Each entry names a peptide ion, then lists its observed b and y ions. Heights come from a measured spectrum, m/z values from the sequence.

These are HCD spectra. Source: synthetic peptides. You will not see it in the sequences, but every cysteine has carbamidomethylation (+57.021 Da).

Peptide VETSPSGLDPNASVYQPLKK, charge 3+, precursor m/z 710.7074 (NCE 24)
147.113 8 y1
229.118 61 b2
330.166 16 b3
388.737 2 y6(2+)
417.198 7 b4
481.787 3 y8(2+)
485.345 9 y4
622.854 14 y11(2+)
658.304 8 b7
680.367 7 y12(2+)
765.420 9 y14(2+)
776.466 8 y6
808.936 9 y15(2+)
857.462 100 y16(2+)
886.415 3 b9
900.978 24 y17(2+)
951.502 52 y18(2+)
962.567 5 y8
1016.023 4 y19(2+)
1244.700 10 y11

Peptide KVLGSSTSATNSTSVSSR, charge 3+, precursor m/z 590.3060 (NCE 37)
175.119 14 y1
228.171 6 b2
262.151 7 y2
341.255 11 b3
349.183 51 y3
448.251 45 y4
485.308 5 b5
535.283 100 y5
567.293 2 b12(2+)
572.340 5 b6
636.331 59 y6
673.388 8 b7
723.363 71 y7
760.420 17 b8
831.457 22 b9
837.406 44 y8
932.505 12 b10
938.454 20 y9
1009.491 6 y10
1046.548 7 b11
1096.523 2 y11

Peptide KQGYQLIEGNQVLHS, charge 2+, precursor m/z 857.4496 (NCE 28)
243.109 100 y2
257.161 10 b2
314.182 4 b3
356.193 36 y3
455.261 10 y4
477.246 8 b4
566.293 5 b10(2+)
583.320 3 y5
605.304 13 b5
630.323 25 b11(2+)
679.857 11 b12(2+)
697.363 4 y6
718.388 21 b6
736.399 4 b13(2+)
754.384 29 y7
793.402 10 y14(2+)
804.928 53 b14(2+)
831.472 31 b7
883.427 37 y8
960.515 19 b8
996.511 26 y9
1017.536 3 b9
1109.595 22 y10
1131.579 8 b10
1237.654 10 y11
1259.638 11 b11
1358.706 24 b12
1400.717 4 y12
1457.738 23 y13
1471.790 44 b13
1585.797 3 y14

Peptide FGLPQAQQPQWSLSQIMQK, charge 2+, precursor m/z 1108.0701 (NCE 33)
147.113 7 y1
205.097 8 b2
275.171 15 y2
318.181 6 b3
406.212 41 y3
415.234 1 b4
519.296 19 y4
543.293 8 b5
614.330 14 b6
647.354 12 y5
734.387 32 y6
742.388 11 b7
847.471 13 y7
870.447 18 b8
934.503 36 y8
949.483 26 y16(2+)
1006.025 1 y17(2+)
1120.582 18 y9
1248.641 2 y10
1281.637 2 b11
1345.693 100 y11
1473.752 6 y12
1601.810 2 y13
1672.848 5 y14

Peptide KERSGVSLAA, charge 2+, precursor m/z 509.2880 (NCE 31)
161.092 73 y2
274.176 6 y3
329.188 9 b6(2+)
372.704 34 b7(2+)
414.246 7 b3
429.246 100 b8(2+)
464.764 67 b9(2+)
558.299 7 b5
657.368 31 b6
744.400 43 b7
760.431 10 y8
857.484 70 b8
889.474 14 y9
928.521 11 b9

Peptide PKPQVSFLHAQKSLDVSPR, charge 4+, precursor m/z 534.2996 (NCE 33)
175.119 14 y1
226.155 54 b2
272.172 6 y2
359.204 16 y3
413.226 10 y11(3+)
450.921 3 y12(3+)
451.259 6 y8(2+)
451.266 6 b4
458.272 39 y4
550.807 16 y10(2+)
573.299 32 y5
619.336 39 y11(2+)
637.015 100 y17(3+)
675.878 28 y12(2+)
679.713 6 y18(3+)
686.383 15 y6
749.412 12 y13(2+)
773.415 29 y7
792.928 28 y14(2+)
842.462 45 y15(2+)
901.510 12 y8
906.492 14 y16(2+)
1029.569 5 y9
1100.606 9 y10
1237.665 4 y11

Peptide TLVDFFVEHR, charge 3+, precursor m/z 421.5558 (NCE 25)
156.593 1 y2(2+)
175.119 8 y1
215.139 35 b2
221.114 1 y3(2+)
270.648 3 y4(2+)
312.178 21 y2
314.207 1 b3
344.182 11 y5(2+)
417.716 49 y6(2+)
429.234 2 b4
441.220 38 y3
475.230 43 y7(2+)
524.764 100 y8(2+)
540.289 51 y4
576.303 2 b5
581.306 12 y9(2+)
687.357 37 y5
723.371 1 b6
822.440 1 b7
834.426 21 y6
949.453 19 y7
1048.521 1 y8

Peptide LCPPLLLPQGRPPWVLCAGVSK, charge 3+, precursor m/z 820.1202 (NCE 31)
147.113 15 y1
234.145 25 y2
274.122 57 b2
333.213 3 y3
390.235 8 y4
461.272 6 y5
607.324 4 y11(2+)
621.302 8 y6
694.396 4 b6
713.885 4 y13(2+)
734.387 9 y7
777.914 5 y14(2+)
826.440 84 y15(2+)
862.987 5 b15(2+)
882.983 20 y16(2+)
939.525 21 y17(2+)
996.067 13 y18(2+)
1044.593 29 y19(2+)
1093.119 100 y20(2+)
1116.587 4 y10
1213.640 10 y11
1651.874 9 y15

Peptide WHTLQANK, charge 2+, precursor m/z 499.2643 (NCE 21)
147.113 9 y1
261.156 6 y2
324.146 78 b2
332.193 5 y3
406.225 51 y7(2+)
425.193 9 b3
460.251 5 y4
538.277 2 b4
573.336 12 y5
666.336 5 b5
674.383 100 y6
737.373 6 b6
811.442 13 y7
851.416 8 b7

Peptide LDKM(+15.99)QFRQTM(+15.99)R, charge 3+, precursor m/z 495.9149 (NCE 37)
175.119 100 y1
212.105 6 y3(2+)
229.118 47 b2
276.134 4 y4(2+)
354.185 15 y5(2+)
357.213 7 b3
423.202 10 y3
427.719 19 y6(2+)
468.242 9 b7(2+)
491.748 52 y7(2+)
551.261 20 y4
629.313 47 y9(2+)
686.827 63 y10(2+)
854.430 4 y6

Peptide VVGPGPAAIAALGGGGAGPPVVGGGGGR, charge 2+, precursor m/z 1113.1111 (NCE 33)
175.119 6 y1
232.140 4 y2
256.166 4 b3
353.218 7 b4
403.205 9 y5
410.240 7 b5
460.226 33 y6
507.293 19 b6
559.295 20 y7
578.330 15 b7
649.367 18 b8
658.363 4 y8
755.416 8 y9
762.451 18 b9
833.488 8 b10
852.469 28 y10
909.490 34 y11
980.527 7 y12
985.532 23 y25(2+)
1014.043 18 y26(2+)
1017.609 5 b12
1037.549 8 y13
1094.570 15 y14
1151.592 29 y15
1208.613 100 y16
1321.697 48 y17
1392.734 48 y18
1463.771 92 y19
1567.859 4 b20
1576.855 39 y20
1647.893 22 y21
1815.982 4 y23

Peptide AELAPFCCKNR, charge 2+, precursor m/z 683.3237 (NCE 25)
175.119 2 y1
201.087 24 b2
289.162 3 y2
314.171 61 b3
369.163 1 y5(2+)
385.208 25 b4
417.257 1 y3
442.697 1 y6(2+)
482.261 1 b5
491.223 93 y7(2+)
526.742 39 y8(2+)
577.287 3 y4
583.284 40 y9(2+)
629.329 1 b6
647.805 5 y10(2+)
737.318 6 y5
789.360 1 b7
884.387 4 y6
949.391 1 b8
981.439 100 y7
1052.476 14 y8
1077.486 1 b9
1165.561 5 y9
1191.529 1 b10

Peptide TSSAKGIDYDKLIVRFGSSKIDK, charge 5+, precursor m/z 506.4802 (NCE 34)
147.113 100 y1
189.087 36 b2
262.140 43 y2
375.224 18 y3
497.640 13 y13(3+)
568.825 33 y10(2+)
590.337 36 y15(3+)
598.996 9 b16(3+)
625.367 77 y11(2+)
628.679 15 y16(3+)
640.330 71 b12(2+)
666.374 9 y17(3+)
681.909 56 y12(2+)
685.381 37 y18(3+)
728.079 19 y19(3+)
745.956 11 y13(2+)
756.418 12 b21(3+)
760.384 7 b8
803.470 14 y14(2+)
942.515 19 y16(2+)
1027.568 8 y18(2+)

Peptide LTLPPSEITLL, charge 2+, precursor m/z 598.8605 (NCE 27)
132.102 74 y1
215.139 84 b2
245.186 73 y2
346.234 21 y3
425.276 14 b4
738.403 100 b7
851.487 58 b8
869.498 96 y8
952.535 74 b9
982.582 13 y9
1065.619 14 b10